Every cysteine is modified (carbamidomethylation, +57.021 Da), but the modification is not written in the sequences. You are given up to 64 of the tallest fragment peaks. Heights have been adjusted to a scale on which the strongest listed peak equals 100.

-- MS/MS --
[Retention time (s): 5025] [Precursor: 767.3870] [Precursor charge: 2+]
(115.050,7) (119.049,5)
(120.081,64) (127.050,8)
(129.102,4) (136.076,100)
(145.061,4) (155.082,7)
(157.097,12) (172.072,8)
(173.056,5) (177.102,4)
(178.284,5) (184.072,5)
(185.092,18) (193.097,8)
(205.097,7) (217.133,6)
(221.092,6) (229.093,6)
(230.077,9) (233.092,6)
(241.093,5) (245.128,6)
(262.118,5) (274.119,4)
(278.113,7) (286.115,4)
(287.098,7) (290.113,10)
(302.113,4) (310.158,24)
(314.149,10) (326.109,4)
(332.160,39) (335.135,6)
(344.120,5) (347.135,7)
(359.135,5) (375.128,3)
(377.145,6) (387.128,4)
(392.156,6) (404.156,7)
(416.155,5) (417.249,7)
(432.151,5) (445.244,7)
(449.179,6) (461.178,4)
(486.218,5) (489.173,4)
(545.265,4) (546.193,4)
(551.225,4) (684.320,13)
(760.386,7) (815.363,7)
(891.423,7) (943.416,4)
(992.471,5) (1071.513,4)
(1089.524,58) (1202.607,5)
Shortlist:
#1 SPFLPTMK(+226.08)MQK (75%)
#2 SPFLPTMKMQK(+226.08) (10%)
Source protein: AT-rich interactive domain-containing protein 1B (Arid1b, E9Q4N7)
Species: Mus musculus
Peaks accounted for, assuming the first:
immonium F 120.081
y1-H2O 129.102
a2 157.097
b2 185.092
b3-H2O 314.149
b3 332.160
a4 417.249
b4 445.244
y7 2+ 545.265
internal-PTMK(+226.08) 684.320
y4 760.386
internal-PTMK(+226.08)M 815.363
y5 891.423
internal-PTMK(+226.08)MQ 943.416
y6 992.471
y7-H2O 1071.513
y7 1089.524
y8 1202.607

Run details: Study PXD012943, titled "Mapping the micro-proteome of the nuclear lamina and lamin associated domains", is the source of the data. Sample organism: Mus musculus. Digestion enzyme: trypsin. Note that the data were acquired on LTQ Orbitrap with HCD fragmentation.